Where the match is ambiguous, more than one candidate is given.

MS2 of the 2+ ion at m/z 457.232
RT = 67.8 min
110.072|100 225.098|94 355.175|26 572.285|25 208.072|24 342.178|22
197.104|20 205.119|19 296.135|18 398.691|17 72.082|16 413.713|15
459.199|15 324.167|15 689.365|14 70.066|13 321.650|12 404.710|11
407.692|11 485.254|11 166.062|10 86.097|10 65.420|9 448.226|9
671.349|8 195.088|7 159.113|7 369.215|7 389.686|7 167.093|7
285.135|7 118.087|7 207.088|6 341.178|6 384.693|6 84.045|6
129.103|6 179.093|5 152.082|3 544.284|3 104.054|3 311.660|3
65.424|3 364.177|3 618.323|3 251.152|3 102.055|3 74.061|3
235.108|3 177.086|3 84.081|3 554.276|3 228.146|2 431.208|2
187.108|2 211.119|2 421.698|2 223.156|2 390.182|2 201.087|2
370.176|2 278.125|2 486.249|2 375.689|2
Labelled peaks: 72.082 is imm(V); 86.097 is imm(L/I); 110.072 is imm(H); 118.087 is y1; 187.108 is y2-H2O; 197.104 is a2; 205.119 is y2; 207.088 is b2-H2O; 223.156 is internal IH-CO; 225.098 is b2; 235.108 is internal AY; 251.152 is internal IH; 278.125 is b3-H2O; 296.135 is b3; 324.167 is y3-H2O; 342.178 is y3; 355.175 is b6^2; 389.686 is b7-H2O^2; 398.691 is b7^2; 404.710 is y7-H2O^2; 413.713 is y7^2; 448.226 is p-H2O^2; 459.199 is b4; 485.254 is internal HAYI; 544.284 is a5; 554.276 is b5-H2O; 572.285 is b5; 618.323 is y5; 671.349 is y6-H2O; 689.365 is y6
Proposed peptides:
- SHAYIHSV (confident)
Protein match: Ubiquitin carboxyl-terminal hydrolase 39 (USP39, Q53GS9)
Neutral mass: 912.449 Da

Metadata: Sample: Homo sapiens. The sample: material: glioblastoma cell line cells. Note that fragmentation was by HCD.